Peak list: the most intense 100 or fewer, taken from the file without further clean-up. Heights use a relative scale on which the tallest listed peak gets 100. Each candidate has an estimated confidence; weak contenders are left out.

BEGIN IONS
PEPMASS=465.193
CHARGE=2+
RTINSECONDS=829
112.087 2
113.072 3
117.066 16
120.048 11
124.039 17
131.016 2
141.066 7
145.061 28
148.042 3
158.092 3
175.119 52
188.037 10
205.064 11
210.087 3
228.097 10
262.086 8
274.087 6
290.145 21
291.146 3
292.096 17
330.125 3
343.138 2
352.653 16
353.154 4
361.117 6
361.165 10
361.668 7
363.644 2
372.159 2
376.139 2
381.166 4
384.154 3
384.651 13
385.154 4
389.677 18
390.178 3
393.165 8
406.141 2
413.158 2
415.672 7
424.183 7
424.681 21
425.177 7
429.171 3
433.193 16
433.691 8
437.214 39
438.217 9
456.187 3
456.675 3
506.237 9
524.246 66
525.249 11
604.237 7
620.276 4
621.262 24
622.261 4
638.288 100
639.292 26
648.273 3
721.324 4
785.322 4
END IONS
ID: SGM(ox)NSFDR (99%)
Chemical formula: C36H56N12O15S | Monoisotopic mass: 928.3709 Da | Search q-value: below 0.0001 | Protein: Uncharacterized protein (100118531, A0A7M6UVR8) | Residues: 565-572 | Taxon: Nasonia vitripennis | Precursor neutral mass: 928.371 Da
Fragment annotation:
m/z 175.119: y1
m/z 290.145: y2
m/z 437.214: y3
m/z 524.246: y4
m/z 638.288: y5
m/z 785.322: y6
m/z 393.165: y6^2
m/z 145.061: b2
m/z 292.096: b3
m/z 406.141: b4
m/z 158.092: y1-NH3
m/z 506.237: y4-H2O
m/z 620.276: y5-H2O
m/z 621.262: y5-NH3
m/z 721.324: y6-CH4SO
m/z 361.165: y6-CH4SO^2
m/z 384.651: y6-NH3^2
m/z 413.158: y7-NH3^2
m/z 228.097: b3-CH4SO
m/z 274.087: b3-H2O
m/z 429.171: b5-CH4SO
m/z 117.066: a2
m/z 433.193: p-CH4SO^2
m/z 456.187: p-H2O^2
m/z 456.675: p-NH3^2
m/z 205.064: int. GM(ox)
m/z 262.086: int. M(ox)N
m/z 112.087: imm. R-NH3
m/z 291.146: y2 isotope
m/z 361.668: y6-CH4SO^2 isotope
m/z 385.154: y6-NH3^2 isotope
m/z 433.691: p-CH4SO^2 isotope
m/z 438.217: y3 isotope
m/z 525.249: y4 isotope
m/z 622.261: y5-NH3 isotope
m/z 639.292: y5 isotope

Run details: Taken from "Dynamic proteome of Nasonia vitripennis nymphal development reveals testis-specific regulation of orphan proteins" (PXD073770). Organism: Nasonia vitripennis. Proteolysis: trypsin. Analysis was carried out on Q Exactive HF.